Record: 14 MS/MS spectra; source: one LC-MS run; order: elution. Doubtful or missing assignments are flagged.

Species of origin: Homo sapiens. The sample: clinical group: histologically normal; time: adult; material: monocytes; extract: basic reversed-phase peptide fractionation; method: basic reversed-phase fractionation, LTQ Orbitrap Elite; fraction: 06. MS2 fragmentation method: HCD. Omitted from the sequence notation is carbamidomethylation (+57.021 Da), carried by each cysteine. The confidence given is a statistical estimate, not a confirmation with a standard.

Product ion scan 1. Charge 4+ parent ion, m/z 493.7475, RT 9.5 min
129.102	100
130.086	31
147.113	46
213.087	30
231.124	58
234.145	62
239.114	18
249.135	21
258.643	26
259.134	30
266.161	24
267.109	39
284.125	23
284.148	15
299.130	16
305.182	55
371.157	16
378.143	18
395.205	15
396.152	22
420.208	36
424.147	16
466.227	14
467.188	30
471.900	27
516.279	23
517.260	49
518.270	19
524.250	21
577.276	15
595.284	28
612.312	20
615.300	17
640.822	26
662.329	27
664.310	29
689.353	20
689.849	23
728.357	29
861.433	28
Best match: KHEEAPGHRPTTNPN(deam)ASK
Confidence in the match: near certain, 98%
Modified residues: deamidation on N15
Formula: C82H130N28O29
Theoretical neutral mass: 1970.9559 Da
Share of listed intensity explained: 77%
Organism: Homo sapiens
Residues whose order the peaks leave open: H8-N13
Peak annotations:
129.102,y1-18
130.086,y1-17
147.113,y1
213.087,internal PN(deam)
234.145,y2
239.114,internal HE-28
249.135,b2-17
259.134,y5^2+
266.161,b2
267.109,internal HE
284.125,internal PN(deam)A
305.182,y3
371.157,internal PN(deam)AS
378.143,internal HEE-18
395.205,b3
396.152,internal HEE
420.208,y4
467.188,internal HEEA
517.260,y5
524.250,b4
577.276,b5-18
595.284,b5
612.312,y11^2+
615.300,y17^3+
640.822,y12^2+
662.329,b12-18^2+
689.353,y13^2+
689.849,y13^2+ 13C
728.357,b13^2+

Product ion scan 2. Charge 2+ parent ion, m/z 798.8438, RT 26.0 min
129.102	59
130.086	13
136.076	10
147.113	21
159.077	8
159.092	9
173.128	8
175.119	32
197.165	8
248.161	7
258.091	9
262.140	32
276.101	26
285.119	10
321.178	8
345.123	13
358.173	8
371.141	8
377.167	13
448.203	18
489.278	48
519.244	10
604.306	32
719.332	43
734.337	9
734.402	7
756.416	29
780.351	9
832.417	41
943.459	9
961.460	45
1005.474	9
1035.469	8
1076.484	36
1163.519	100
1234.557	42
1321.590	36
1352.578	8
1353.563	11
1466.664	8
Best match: SGMSASDELDDSQVR
Confidence in the match: near certain, 99%
Modified residues: none
Formula: C61H101N19O29S
Theoretical neutral mass: 1595.6733 Da
Share of listed intensity explained: 59%
Organism: Homo sapiens
Residues whose order the peaks leave open: S1-M3, S12-V14
Peak annotations:
159.077,internal SA
175.119,y1
258.091,b3-18
276.101,b3
345.123,b4-18
489.278,y4
604.306,y5
719.332,y6
832.417,y7
961.460,y8
1076.484,y9
1163.519,y10
1234.557,y11
1321.590,y12

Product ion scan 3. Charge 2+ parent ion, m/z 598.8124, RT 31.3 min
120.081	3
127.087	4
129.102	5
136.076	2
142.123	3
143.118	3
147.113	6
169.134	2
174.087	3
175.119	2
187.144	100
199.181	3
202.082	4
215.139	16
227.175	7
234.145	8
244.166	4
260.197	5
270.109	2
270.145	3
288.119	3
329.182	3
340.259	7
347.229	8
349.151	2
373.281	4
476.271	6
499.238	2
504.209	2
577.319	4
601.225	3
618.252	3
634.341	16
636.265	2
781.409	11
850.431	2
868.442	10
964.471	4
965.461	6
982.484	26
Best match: TINSFGTELSK
Confidence in the match: likely, 65%
Close rivals: TLNSFGTELSK (long shot, 35%)
I/L variants: identical fragment masses.
Peak annotations (first sequence):
120.081,imm. F
129.102,y1-18
147.113,y1
174.087,internal NS-28
187.144,a2
202.082,internal NS
215.139,b2
234.145,y2
270.109,internal GTE-18
288.119,internal GTE
329.182,b3
347.229,y3
349.151,internal NSF
476.271,y4
577.319,y5
634.341,y6
781.409,y7
850.431,y8-18
868.442,y8
964.471,y9-18
965.461,y9-17
982.484,y9

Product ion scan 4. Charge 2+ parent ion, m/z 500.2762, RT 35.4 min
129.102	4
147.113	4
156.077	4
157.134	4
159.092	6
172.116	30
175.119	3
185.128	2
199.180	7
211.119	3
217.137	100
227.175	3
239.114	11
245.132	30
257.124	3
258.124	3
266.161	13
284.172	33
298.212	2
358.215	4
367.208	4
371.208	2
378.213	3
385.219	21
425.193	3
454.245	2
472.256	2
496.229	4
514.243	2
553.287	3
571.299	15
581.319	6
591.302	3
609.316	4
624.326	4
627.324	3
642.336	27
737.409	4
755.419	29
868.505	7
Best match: MLLAWTHK
Confidence in the match: near certain, 99%
Modified residues: none
Formula: C47H74N12O10S
Theoretical neutral mass: 998.5372 Da
Share of listed intensity explained: 86%
Organism: Homo sapiens
Residues whose order the peaks leave open: none
Peak annotations:
129.102,y1-18
147.113,y1
157.134,internal LA-28
159.092,imm. W
185.128,internal LA
199.180,internal LL-28
211.119,internal TH-28
217.137,a2
227.175,internal LL
239.114,internal TH
245.132,b2
258.124,internal AW
266.161,y2-18
284.172,y2
298.212,internal LLA
358.215,b3
367.208,y3-18
371.208,internal LAW
378.213,y6^2+
385.219,y3
425.193,internal WTH
472.256,internal LAWT
496.229,internal AWTH
553.287,y4-18
571.299,y4
624.326,y5-18
642.336,y5
737.409,y6-18
755.419,y6
868.505,y7

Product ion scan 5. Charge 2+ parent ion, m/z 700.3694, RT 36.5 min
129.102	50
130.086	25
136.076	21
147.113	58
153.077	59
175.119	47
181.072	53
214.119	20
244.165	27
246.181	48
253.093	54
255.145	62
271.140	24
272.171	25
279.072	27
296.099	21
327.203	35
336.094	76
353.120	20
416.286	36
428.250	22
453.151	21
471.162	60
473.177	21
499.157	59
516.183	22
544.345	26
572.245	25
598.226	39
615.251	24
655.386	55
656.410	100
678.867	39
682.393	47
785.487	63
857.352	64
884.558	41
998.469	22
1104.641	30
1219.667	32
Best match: (carb)-HDGYVLQQGIVK
Confidence in the match: near certain, 99%
Modified residues: carbamylation on the N-terminus
Formula: C62H98N18O19
Theoretical neutral mass: 1398.7256 Da
Share of listed intensity explained: 39%
Residues whose order the peaks leave open: L6-Q7, G9-I10
Peak annotations:
129.102,y1-18
130.086,y1-17
136.076,imm. Y
147.113,y1
153.077,a1
181.072,b1
246.181,y2
296.099,b2
353.120,b3
416.286,y4
516.183,b4
544.345,y5
615.251,b5
785.487,y7
884.558,y8
1104.641,y10
1219.667,y11

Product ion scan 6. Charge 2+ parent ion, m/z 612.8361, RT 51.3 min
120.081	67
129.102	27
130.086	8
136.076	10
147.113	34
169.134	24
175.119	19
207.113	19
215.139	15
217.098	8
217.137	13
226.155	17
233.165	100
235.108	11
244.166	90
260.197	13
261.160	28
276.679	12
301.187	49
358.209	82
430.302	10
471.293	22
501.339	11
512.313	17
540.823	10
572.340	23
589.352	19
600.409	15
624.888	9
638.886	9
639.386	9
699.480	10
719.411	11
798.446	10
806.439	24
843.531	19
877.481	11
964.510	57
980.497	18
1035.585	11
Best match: LFSASFTLGPGK
Confidence in the match: near certain, 99%
Modified residues: none
Formula: C58H89N13O16
Theoretical neutral mass: 1223.6550 Da
Share of listed intensity explained: 61%
Organism: Homo sapiens
Residues whose order the peaks leave open: L1-F2, P10-G11
Peak annotations:
120.081,imm. F
129.102,y1-18
130.086,y1-17
147.113,y1
207.113,internal FS-28
215.139,internal TL
217.098,internal FS-18
233.165,a2
235.108,internal FS
261.160,b2
301.187,y3
358.209,y4
471.293,y5
572.340,y6
719.411,y7
806.439,y8
877.481,y9
964.510,y10

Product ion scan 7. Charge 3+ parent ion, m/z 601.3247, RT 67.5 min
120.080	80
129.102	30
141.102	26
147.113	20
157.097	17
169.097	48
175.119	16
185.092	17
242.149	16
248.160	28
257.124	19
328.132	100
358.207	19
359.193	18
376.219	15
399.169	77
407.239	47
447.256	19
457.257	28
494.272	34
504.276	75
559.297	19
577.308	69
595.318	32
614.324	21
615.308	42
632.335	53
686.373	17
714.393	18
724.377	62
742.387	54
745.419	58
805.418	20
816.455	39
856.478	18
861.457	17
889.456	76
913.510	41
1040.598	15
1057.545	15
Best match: (carb)-LLHSTFFPALQGAQTK
Confidence in the match: near certain, 99%
Modified residues: carbamylation on the N-terminus
Formula: C83H128N22O23
Theoretical neutral mass: 1800.9523 Da
Share of listed intensity explained: 79%
Organism: Homo sapiens
Residues whose order the peaks leave open: L2-H3
Peak annotations:
120.080,imm. F
129.102,a1
141.102,internal PA-28
147.113,y1
157.097,b1
169.097,internal PA
242.149,internal LQ
248.160,y2
257.124,internal QGA
358.207,y3-18
359.193,y3-17
376.219,y3
407.239,b3
447.256,y4
457.257,y9^2+
494.272,b4
504.276,y5
577.308,b5-18
595.318,b5
614.324,y6-18
615.308,y6-17
632.335,y6
714.393,a6
724.377,b6-18
742.387,b6
745.419,y7
816.455,y8
861.457,a7
889.456,b7
913.510,y9
1057.545,b9

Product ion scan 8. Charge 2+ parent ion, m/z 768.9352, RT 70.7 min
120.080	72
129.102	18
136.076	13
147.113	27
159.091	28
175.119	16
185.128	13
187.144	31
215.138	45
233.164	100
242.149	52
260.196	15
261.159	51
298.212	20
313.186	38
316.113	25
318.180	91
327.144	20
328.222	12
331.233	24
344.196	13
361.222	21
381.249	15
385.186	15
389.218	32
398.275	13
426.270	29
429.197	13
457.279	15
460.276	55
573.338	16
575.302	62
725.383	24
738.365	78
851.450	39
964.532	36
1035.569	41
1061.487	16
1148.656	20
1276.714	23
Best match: FLGALALIYN(deam)EALK
Confidence in the match: near certain, 99%
Modified residues: deamidation on N10
Formula: C74H117N15O20
Theoretical neutral mass: 1535.8599 Da
Share of listed intensity explained: 77%
Organism: Homo sapiens
Residues whose order the peaks leave open: F1-L2
Peak annotations:
120.080,imm. F
129.102,y1-18
136.076,imm. Y
147.113,y1
185.128,internal AL
233.164,a2
242.149,internal LGA
260.196,y2
261.159,b2
298.212,internal LAL
313.186,internal GALA
316.113,internal N(deam)EA
318.180,b3
331.233,y3
361.222,a4
389.218,b4
429.197,internal N(deam)EAL
460.276,y4
573.338,b6
575.302,y5
738.365,y6
851.450,y7
964.532,y8
1035.569,y9
1148.656,y10
1276.714,y12

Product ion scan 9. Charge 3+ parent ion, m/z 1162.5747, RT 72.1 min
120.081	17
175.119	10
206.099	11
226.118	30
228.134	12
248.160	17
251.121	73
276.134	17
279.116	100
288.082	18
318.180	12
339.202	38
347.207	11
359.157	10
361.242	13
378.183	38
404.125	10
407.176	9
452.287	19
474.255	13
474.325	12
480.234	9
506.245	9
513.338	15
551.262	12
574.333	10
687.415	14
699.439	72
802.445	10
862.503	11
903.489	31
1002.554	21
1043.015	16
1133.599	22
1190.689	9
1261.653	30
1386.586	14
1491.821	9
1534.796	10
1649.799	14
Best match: MFVAGFLEGYLTAPHMNDHYTNLYPQLITK via the M+1 peak
Confidence in the match: very likely, 90%
Modified residues: none
Formula: C162H238N38O44S2
Theoretical neutral mass: 3483.6996 Da
Share of listed intensity explained: 62%
Organism: Homo sapiens
Residues whose order the peaks leave open: M1-F2, A4-G5, F6-A13, P14-Y20, T21-L23, P25-Q26, T29-K30
Peak annotations:
120.081,imm. F
226.118,internal PQ
228.134,internal NL
248.160,y2
251.121,a2
276.134,internal AGF
279.116,b2
318.180,internal FVA
339.202,internal PQL
361.242,y3
378.183,b3
452.287,internal PQLI
474.325,y4
506.245,b5
699.439,y6
862.503,y7
1043.015,y17^2+
1190.689,y10

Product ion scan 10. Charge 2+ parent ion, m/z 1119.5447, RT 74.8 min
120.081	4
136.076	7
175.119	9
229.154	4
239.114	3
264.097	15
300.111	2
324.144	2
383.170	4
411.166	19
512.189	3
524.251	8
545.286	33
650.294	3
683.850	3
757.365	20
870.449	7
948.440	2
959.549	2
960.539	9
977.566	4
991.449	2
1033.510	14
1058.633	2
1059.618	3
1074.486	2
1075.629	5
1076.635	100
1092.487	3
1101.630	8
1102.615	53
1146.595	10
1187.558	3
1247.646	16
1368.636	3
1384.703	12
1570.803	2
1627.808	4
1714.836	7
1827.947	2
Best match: (carb)-GYFLSGWHTIYLPDCRPL
Confidence in the match: near certain, 99%
Modified residues: carbamylation on the N-terminus
Formula: C105H148N26O27S
Theoretical neutral mass: 2237.0728 Da
Share of listed intensity explained: 50%
Organism: Homo sapiens
Residues whose order the peaks leave open: G1-Y2, G6-W7, P13-D14, C15-R16, P17-L18
Peak annotations:
120.081,imm. F
136.076,imm. Y
229.154,y2
239.114,internal HT
264.097,b2
324.144,internal WH
383.170,a3
411.166,b3
524.251,b4
545.286,y4
650.294,b6-18
683.850,y11-18^2+
757.365,y6
870.449,y7
991.449,b8
1033.510,y8
1074.486,b9-18
1092.487,b9
1146.595,y9
1187.558,b10-18
1247.646,y10
1368.636,b11
1384.703,y11
1627.808,y13
1714.836,y14

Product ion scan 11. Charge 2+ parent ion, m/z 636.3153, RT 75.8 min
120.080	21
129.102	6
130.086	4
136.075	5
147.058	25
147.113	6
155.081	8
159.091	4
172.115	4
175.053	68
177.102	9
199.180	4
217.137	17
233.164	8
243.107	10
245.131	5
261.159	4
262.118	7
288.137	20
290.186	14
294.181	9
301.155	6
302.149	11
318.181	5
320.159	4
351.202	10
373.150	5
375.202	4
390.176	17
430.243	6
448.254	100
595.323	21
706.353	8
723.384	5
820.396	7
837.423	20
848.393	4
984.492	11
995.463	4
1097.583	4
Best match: (carb)-MLFNQFPGFK
Confidence in the match: near certain, 99%
Modified residues: carbamylation on the N-terminus
Formula: C61H86N14O14S
Theoretical neutral mass: 1270.6169 Da
Share of listed intensity explained: 83%
Residues whose order the peaks leave open: none
Peak annotations:
120.080,imm. F
129.102,y1-18
130.086,y1-17
147.058,a1
147.113,y1
155.081,internal PG
175.053,b1
233.164,internal LF-28
243.107,internal NQ
261.159,internal LF
262.118,internal FN
288.137,b2
294.181,y2
302.149,internal FPG
351.202,y3
375.202,internal LFN
390.176,internal FNQ
430.243,y4-18
448.254,y4
595.323,y5
706.353,y6-17
723.384,y6
820.396,y7-17
837.423,y7
984.492,y8
1097.583,y9

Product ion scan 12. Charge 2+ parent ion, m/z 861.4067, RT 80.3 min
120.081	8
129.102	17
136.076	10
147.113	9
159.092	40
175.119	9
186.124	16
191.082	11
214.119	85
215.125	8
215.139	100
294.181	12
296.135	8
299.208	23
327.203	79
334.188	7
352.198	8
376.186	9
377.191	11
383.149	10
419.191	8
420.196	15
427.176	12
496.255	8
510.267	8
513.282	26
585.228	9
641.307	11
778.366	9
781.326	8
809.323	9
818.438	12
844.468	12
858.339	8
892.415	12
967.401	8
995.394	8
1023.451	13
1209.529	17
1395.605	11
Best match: (carb)-GLIWWMNHMASHPV
Confidence in the match: near certain, 99%
Modified residues: carbamylation on the N-terminus
Formula: C79H112N22O18S2
Theoretical neutral mass: 1720.7966 Da
Share of listed intensity explained: 70%
Organism: Homo sapiens
Residues whose order the peaks leave open: G1-L2, A10-S11, P13-V14
Peak annotations:
159.092,imm. W
186.124,a2
214.119,b2
215.139,y2
296.135,internal ASH
299.208,a3
327.203,b3
334.188,y3-18
352.198,y3
383.149,internal MNH
427.176,internal HMAS
510.267,y5
513.282,b4
641.307,y6
778.366,y7
892.415,y8
1023.451,y9
1209.529,y10
1395.605,y11

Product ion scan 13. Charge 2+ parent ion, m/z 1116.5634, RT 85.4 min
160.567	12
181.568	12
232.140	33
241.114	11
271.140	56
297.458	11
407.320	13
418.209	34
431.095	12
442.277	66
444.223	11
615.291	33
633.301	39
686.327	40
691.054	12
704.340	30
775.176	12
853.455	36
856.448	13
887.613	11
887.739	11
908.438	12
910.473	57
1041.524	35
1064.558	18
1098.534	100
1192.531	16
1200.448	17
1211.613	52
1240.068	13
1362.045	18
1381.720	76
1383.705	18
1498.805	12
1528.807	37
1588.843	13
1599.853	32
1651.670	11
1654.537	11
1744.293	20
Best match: (carb)-NLFNTAFGLLGMGPEGQPLGR
Confidence in the match: near certain, 99%
Modified residues: carbamylation on the N-terminus
Formula: C99H154N28O29S
Theoretical neutral mass: 2231.1157 Da
Share of listed intensity explained: 71%
Organism: Homo sapiens
Residues whose order the peaks leave open: N1-L2, N4-T5, P14-Q17, P18-L19, G20-R21
Peak annotations:
232.140,y2
271.140,b2
418.209,b3
442.277,y4
615.291,b5-18
633.301,b5
686.327,b6-18
704.340,b6
853.455,y8
908.438,b8
910.473,y9
1041.524,y10
1098.534,y11
1211.613,y12
1381.720,y14
1528.807,y15
1599.853,y16

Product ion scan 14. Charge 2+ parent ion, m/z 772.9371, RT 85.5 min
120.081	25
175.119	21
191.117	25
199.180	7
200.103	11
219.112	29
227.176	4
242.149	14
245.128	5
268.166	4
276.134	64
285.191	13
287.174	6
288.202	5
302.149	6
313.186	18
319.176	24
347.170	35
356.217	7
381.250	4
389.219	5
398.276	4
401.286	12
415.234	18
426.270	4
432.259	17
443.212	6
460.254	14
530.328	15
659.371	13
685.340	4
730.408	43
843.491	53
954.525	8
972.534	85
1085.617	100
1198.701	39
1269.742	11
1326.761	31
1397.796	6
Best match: FAGALLELAEELLR
Confidence in the match: near certain, 99%
Modified residues: none
Formula: C71H117N17O21
Theoretical neutral mass: 1543.8610 Da
Share of listed intensity explained: 91%
Organism: Homo sapiens
Residues whose order the peaks leave open: none
Peak annotations:
120.081,imm. F
175.119,y1
191.117,a2
199.180,internal LL-28
200.103,internal AGA
219.112,b2
227.176,internal LL
242.149,internal GAL
276.134,b3
288.202,y2
313.186,internal AGAL
319.176,a4
347.170,b4
356.217,internal LLE
401.286,y3
432.259,a5
443.212,internal ELAE
460.254,b5
530.328,y4
659.371,y5
730.408,y6
843.491,y7
954.525,y8-18
972.534,y8
1085.617,y9
1198.701,y10
1269.742,y11
1326.761,y12
1397.796,y13